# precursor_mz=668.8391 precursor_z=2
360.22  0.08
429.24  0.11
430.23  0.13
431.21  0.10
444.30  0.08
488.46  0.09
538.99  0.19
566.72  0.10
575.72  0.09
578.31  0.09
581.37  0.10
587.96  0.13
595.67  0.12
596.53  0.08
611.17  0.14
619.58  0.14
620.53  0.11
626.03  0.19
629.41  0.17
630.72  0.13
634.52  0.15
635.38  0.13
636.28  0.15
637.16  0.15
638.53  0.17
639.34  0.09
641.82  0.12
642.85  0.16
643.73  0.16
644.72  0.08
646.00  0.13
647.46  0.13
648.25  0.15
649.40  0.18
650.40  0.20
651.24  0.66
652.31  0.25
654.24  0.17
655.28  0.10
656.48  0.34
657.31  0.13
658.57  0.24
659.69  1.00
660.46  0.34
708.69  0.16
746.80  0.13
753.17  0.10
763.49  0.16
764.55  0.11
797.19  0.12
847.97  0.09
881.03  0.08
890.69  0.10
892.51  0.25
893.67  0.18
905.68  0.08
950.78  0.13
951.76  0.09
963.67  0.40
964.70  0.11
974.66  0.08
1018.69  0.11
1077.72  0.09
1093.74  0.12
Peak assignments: 360.22 -> y3, 488.46 -> y5, 763.49 -> y7, 892.51 -> y8, 963.67 -> y9, 538.99 -> y10++, 659.69 -> precursor-H2O++, 893.67 -> y8 iso1, 964.70 -> y9 iso1
Sequence: FLLAEQM(ox)GANAR [99%]
Chemical formula: C57H93N17O18S | Calculated mass: 1335.6605 Da | Mass error: +2.3 ppm | Explained intensity: 24%

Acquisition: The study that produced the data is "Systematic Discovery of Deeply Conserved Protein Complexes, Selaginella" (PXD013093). Sample source (organism): Selaginella moellendorffii. Conditions of this sample: run type: fraction series; material: green tissue; extract: native protein extract, size exclusion chromatography; fraction: SEC fraction 12. Enzyme used for proteolysis: trypsin. The data come from Orbitrap Fusion Lumos. Low-resolution MS/MS; allow 0.5 m/z on fragment masses.